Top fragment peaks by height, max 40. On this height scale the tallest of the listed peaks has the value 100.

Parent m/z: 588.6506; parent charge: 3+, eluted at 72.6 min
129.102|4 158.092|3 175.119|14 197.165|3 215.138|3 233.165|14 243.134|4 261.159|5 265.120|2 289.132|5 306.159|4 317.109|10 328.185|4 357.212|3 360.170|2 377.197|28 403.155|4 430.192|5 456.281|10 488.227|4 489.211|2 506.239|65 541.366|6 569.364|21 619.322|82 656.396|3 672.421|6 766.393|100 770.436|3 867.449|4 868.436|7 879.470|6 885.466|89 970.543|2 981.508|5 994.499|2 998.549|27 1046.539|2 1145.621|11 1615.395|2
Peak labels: 175.119 = y1 +R; 306.159 = y2 +M; 377.197 = y3 +A; 506.239 = y4 +E; 619.322 = y5 +I; 766.393 = y6 +F; 879.470 = y7 +L; 994.499 = y8 +D; 357.212 = b3 +KLD; 456.281 = b4 +V; 569.364 = b5 +I; 656.396 = b6 +S; 770.436 = b7 +N; 885.466 = b8 +D; 998.549 = b9 +L; 1145.621 = b10 +F; 158.092 = y1-NH3; 289.132 = y2-NH3; 360.170 = y3-NH3; 488.227 = y4-H2O; 489.211 = y4-NH3; 867.449 = b8-H2O; 868.436 = b8-NH3; 541.366 = a5; 215.138 = internal IE-CO; 233.165 = internal LF-CO; 243.134 = internal IE; 261.159 = internal LF; 317.109 = internal SND; 328.185 = internal LDV; 430.192 = internal ISND
Sequence: KLDVISNDLFIEAMR (99%)
Modifications: none; Matched intensity: 95%; Bond coverage: 12 of 14; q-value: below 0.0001; Organism: Sordaria macrospora; Precursor neutral mass: 1762.930 Da; Order not fixed by the main ion series: K1-D3

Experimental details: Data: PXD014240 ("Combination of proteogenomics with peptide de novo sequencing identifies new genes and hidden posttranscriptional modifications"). The biological source of the sample is Sordaria macrospora. Experimental condition: strain: R19027 (wild type); genotype: wild type; genome: PRJNA391581; material: mycelium; time: 7 days; medium: BMM liquid medium; method: trypsin digestion, pH 8. Proteins were proteolysed with trypsin.